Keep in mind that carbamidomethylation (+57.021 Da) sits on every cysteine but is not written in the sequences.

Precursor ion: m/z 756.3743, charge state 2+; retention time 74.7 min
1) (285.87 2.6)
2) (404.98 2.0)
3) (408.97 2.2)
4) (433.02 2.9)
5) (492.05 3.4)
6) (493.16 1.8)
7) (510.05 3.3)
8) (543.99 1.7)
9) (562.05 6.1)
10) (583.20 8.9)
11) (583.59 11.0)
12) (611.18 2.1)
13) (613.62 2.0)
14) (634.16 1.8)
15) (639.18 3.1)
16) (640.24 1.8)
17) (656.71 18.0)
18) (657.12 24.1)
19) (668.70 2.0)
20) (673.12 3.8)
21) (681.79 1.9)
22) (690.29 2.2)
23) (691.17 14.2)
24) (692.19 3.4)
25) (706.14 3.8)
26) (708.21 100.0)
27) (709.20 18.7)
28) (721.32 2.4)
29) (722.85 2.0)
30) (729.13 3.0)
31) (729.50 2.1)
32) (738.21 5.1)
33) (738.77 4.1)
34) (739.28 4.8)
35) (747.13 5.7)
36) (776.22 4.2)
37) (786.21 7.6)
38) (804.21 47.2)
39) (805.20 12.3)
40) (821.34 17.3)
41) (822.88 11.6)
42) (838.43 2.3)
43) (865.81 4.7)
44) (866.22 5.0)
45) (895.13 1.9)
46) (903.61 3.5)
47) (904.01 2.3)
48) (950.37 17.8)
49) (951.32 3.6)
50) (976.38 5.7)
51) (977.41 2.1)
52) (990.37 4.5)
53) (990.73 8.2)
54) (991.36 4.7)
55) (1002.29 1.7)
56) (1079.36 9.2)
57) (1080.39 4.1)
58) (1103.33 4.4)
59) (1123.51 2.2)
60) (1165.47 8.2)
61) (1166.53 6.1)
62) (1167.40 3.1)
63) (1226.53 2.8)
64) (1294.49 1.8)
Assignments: 408.97 y3 +YAR, 510.05 y4 +T, 611.18 y5 +T, 708.21 y6 +P, 821.34 y7 +I, 950.37 y8 +E, 1079.36 y9 +E, 1226.53 y10 +F, 613.62 y10^2, 285.87 b3 +GLD, 433.02 b4 +F, 562.05 b5 +E, 691.17 b6 +E, 804.21 b7 +I, 1002.29 b9 +PT, 1103.33 b10 +T, 492.05 y4-H2O, 690.29 y6-H2O, 673.12 b6-H2O, 786.21 b7-H2O, 776.22 a7, 692.19 b6+i, 709.20 y6+i, 805.20 b7+i, 951.32 y8+i, 1080.39 y9+i
Possible peptides:
- GLDFEEIPTTYAR | firm, 99%
Formula: C68H102N16O23
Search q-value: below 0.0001
Neutral mass: 1510.734 Da

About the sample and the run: The sample derives from Rhizobium cf. leguminosarum. Proteolysis: trypsin. For these measurements the instrument was LTQ Orbitrap Elite and fragmentation was done by CID. Fragment m/z values are accurate only to about 0.5.